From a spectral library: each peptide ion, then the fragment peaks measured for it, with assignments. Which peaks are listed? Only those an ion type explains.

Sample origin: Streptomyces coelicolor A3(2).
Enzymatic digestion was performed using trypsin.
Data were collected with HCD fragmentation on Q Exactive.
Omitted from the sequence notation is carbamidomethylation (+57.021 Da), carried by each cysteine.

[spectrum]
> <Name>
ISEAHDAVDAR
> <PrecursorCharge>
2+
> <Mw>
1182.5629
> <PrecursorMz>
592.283
102.055  49 Imm-E
110.071  672 Imm-H
112.086  39 Imm-R-NH3
158.091  130 y1-NH3
173.128  57 a2
175.117  262 y1
181.107  42 internal AH-CO
183.111  174 b2-H2O
187.071  46 internal DA
201.122  49 b2
209.102  65 internal AH
217.080  67 internal SE
229.127  74 y2-NH3
246.154  999 y2
253.092  156 internal HD
288.117  43 internal SEA
312.153  123 b3-H2O
324.129  55 internal AHD
361.181  54 y3
392.187  93 y7^2+
427.707  57 y8^2+
531.283  202 y5
535.742  77 y10^2+
646.311  260 y6
653.283  42 b6
783.363  151 y7
854.406  107 y8
1070.482  44 y10
Assignment confidence: 0.99

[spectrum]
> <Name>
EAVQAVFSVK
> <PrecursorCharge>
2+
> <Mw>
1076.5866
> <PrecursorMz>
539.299
101.071  202 Imm-Q
102.055  186 a1
120.080  999 Imm-F
129.101  545 y1-H2O
130.085  303 y1-NH3
143.117  279 internal AV-CO
147.112  487 y1
159.112  124 internal SV-CO
171.111  138 internal AV
172.106  46 internal QA-CO
173.091  599 a2
183.075  286 b2-H2O
187.107  49 internal SV
200.101  108 internal QA
201.086  525 b2
207.111  734 internal FS-CO
217.097  140 internal FS-H2O
219.148  39 internal VF-CO
228.133  240 internal VQ
235.106  220 internal FS
246.178  226 y2
247.142  42 internal VF
282.140  227 b3-H2O
299.169  348 internal AVQ
333.210  372 y3
380.719  114 y7-H2O^2+
410.198  36 b4-H2O
462.267  52 y4-H2O
480.278  452 y4
579.346  210 y5
650.379  435 y6
760.422  58 y7-H2O
761.415  303 y7-NH3
778.432  233 y7
877.507  112 y8
Assignment confidence: 0.99